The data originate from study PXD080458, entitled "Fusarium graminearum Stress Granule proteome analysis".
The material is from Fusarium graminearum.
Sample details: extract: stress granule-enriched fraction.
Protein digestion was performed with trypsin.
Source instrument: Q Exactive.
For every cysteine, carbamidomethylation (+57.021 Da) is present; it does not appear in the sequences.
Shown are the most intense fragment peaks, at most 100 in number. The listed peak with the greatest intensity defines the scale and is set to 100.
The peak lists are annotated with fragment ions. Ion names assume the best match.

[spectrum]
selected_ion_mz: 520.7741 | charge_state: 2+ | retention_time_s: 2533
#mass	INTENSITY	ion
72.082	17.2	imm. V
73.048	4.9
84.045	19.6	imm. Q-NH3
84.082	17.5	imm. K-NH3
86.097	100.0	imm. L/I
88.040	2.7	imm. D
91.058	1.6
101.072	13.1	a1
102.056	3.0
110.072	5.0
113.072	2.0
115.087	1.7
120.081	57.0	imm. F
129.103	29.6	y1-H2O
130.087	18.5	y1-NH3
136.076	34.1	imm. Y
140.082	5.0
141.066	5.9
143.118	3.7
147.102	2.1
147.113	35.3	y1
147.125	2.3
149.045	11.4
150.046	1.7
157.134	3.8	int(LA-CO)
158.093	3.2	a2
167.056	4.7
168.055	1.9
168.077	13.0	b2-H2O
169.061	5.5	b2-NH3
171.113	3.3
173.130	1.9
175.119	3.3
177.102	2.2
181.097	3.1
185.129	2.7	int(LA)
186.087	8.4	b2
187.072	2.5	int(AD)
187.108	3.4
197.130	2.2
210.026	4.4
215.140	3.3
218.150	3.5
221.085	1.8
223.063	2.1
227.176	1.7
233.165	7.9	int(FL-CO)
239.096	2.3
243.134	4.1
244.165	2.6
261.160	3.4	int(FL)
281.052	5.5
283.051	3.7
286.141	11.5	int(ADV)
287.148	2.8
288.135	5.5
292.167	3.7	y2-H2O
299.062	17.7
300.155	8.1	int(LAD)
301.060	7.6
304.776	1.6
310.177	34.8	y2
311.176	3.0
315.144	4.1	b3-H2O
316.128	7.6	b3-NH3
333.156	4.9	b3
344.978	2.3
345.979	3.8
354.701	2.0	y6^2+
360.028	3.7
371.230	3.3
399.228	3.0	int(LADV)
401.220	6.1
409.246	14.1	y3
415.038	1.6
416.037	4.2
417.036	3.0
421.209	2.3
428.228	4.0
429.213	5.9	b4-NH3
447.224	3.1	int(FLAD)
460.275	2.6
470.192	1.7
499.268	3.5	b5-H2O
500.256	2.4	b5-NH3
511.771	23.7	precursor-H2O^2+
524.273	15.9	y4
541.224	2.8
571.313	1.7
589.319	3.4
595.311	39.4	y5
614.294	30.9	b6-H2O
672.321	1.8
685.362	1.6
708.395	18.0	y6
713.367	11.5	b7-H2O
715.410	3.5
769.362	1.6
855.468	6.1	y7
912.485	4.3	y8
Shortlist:
* QGFLADVYK, firm
Modified residues: none; Elemental formula: C49H73N11O14; Protein's organism: Gibberella zeae; Observed mass: 1039.534 Da; Stretches of unproven order: none